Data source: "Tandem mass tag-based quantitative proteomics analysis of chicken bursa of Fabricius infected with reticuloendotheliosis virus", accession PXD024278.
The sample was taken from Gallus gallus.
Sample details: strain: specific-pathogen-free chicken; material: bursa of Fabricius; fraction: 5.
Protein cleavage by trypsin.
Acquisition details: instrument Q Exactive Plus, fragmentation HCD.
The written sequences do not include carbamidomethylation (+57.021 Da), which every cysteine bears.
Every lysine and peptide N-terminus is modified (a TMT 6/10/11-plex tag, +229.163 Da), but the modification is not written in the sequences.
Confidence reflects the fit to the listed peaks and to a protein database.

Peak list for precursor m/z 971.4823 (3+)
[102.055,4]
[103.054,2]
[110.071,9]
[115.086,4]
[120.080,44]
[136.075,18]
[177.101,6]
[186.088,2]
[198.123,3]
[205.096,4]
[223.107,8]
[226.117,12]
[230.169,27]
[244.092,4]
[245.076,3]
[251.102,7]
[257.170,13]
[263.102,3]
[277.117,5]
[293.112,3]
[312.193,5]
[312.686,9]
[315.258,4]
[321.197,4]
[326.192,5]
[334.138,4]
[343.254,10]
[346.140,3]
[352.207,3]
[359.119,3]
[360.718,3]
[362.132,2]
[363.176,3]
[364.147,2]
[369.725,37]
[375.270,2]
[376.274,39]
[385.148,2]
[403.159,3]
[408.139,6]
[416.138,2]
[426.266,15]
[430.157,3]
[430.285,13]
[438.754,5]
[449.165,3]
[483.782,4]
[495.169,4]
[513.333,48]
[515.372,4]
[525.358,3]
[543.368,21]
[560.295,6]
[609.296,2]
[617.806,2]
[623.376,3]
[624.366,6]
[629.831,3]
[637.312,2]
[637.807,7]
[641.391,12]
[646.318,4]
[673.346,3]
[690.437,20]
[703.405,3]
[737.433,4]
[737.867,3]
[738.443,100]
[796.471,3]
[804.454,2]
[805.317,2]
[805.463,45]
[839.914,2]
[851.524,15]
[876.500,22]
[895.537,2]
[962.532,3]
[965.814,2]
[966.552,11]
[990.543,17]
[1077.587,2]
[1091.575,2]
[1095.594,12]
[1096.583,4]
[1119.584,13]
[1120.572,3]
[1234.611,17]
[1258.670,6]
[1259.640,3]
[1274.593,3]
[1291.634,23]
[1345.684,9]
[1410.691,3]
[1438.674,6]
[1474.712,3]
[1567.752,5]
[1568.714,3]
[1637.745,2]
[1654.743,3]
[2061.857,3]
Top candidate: LSIFDANEDGFESYEDLPQHK, probability 99%
Elemental formula: C125[13C]8H196N28[15N]2O43
Calculated mass: 2911.4282 Da
Error: -1.1 ppm
Matched intensity: 86%
Bond coverage: 20 of 20
Protein match: DNA (cytosine-5)-methyltransferase 1 (DNMT1, Q92072)
Location: 297-317
Protein's organism: Gallus gallus
Neutral mass: 2911.425 Da
Peak annotations: [(102.06, "imm. E"), (110.07, "imm. H"), (120.08, "imm. F"), (136.08, "imm. Y"), (177.10, "internal-GF-CO"), (186.09, "internal-AN"), (198.12, "internal-PQ-CO"), (205.10, "internal-GF"), (223.11, "internal-SY-CO"), (226.12, "internal-PQ"), (230.17, "whole tag"), (244.09, "internal-NE"), (245.08, "internal-ED"), (251.10, "internal-SY"), (257.17, "y2 2+"), (263.10, "internal-FD"), (277.12, "internal-FE"), (293.11, "internal-YE"), (312.69, "y3-NH3 2+"), (315.26, "a1"), (321.20, "y3 2+"), (334.14, "internal-FDA"), (343.25, "b1"), (346.14, "internal-FES-H2O"), (359.12, "internal-NED"), (363.18, "internal-PQH"), (364.15, "internal-FES"), (369.73, "y4 2+"), (376.27, "y1"), (408.14, "internal-YED"), (416.14, "internal-NEDG"), (426.27, "y5 2+"), (430.16, "internal-DANE"), (430.29, "b2"), (449.17, "internal-EDGF"), (483.78, "y6 2+"), (495.17, "internal-SYED"), (513.33, "y2"), (515.37, "a3"), (525.36, "b3-H2O"), (543.37, "b3"), (623.38, "y3-H2O"), (624.37, "y3-NH3"), (629.83, "y8 2+"), (641.39, "y3"), (673.35, "y9 2+"), (690.44, "b4"), (737.87, "y10 2+"), (738.44, "y4"), (805.46, "b5"), (839.91, "y12 2+"), (851.52, "y5"), (876.50, "b6"), (966.55, "y6"), (990.54, "b7"), (1077.59, "y7-H2O"), (1095.59, "y7"), (1119.58, "b8"), (1234.61, "b9"), (1291.63, "b10"), (1345.68, "y9"), (1567.75, "b12"), (1637.75, "b13-NH3")]